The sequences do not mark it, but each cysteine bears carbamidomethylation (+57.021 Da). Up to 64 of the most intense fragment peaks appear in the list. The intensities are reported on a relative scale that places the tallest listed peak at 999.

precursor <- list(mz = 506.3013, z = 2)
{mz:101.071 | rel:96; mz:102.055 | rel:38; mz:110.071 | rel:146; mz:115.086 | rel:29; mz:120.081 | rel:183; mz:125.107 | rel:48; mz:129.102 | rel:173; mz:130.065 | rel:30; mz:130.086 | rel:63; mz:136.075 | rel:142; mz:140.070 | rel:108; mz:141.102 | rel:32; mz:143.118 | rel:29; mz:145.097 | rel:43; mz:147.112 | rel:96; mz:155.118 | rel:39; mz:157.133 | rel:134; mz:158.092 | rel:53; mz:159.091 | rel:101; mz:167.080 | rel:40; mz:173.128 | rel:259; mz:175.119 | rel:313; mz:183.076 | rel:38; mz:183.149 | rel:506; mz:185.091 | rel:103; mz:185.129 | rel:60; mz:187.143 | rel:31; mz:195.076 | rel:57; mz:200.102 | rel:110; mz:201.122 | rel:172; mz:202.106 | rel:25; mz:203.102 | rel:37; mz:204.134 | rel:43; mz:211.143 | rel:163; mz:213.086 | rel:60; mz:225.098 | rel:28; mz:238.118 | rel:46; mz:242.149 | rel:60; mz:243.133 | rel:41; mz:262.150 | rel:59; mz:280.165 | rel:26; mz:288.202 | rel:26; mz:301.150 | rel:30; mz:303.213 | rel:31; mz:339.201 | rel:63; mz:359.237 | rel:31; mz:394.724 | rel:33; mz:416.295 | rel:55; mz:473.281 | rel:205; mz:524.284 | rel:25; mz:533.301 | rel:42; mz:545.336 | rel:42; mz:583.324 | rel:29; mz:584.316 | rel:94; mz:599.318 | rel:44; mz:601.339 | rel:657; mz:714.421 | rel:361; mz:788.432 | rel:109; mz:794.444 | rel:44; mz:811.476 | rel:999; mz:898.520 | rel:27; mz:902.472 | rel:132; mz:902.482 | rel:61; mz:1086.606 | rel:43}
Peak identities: 175.119 y1 +R; 288.202 y2 +L; 359.237 y3 +A; 473.281 y4 +N; 601.339 y5 +Q; 714.421 y6 +L; 811.476 y7 +P; 201.122 b2 +LS; 158.092 y1-NH3; 584.316 y5-NH3; 794.444 y7-NH3; 280.165 b3-H2O; 173.128 a2; 157.133 int. AL-CO; 167.080 int. SP-H2O; 183.149 int. PL-CO; 185.091 int. SP; 185.129 int. AL; 211.143 int. PL; 242.149 int. LQ; 339.201 int. PLQ; 524.284 int. PLQNA; 101.071 immonium Q
Leading candidate: LSPLQNALR, 99%
Modifications: none | Precursor mass error: +0.8 ppm | Bonds covered: 7 of 8 | Source protein: Dck1 protein (DASC09_011730, A0AAV5QGG1) | Protein positions: 1690-1698 | Order taken from the database: L1-S2

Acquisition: The sample originates from Saccharomycopsis capsularis. The sample: strain: CBS5638; material: cells; time: 3 days (vegetative growth); medium: YPD agar. The proteins were cleaved with trypsin. Acquired on Q Exactive. Fragment peaks have been charge-reduced to 1+ wherever their charge could be determined.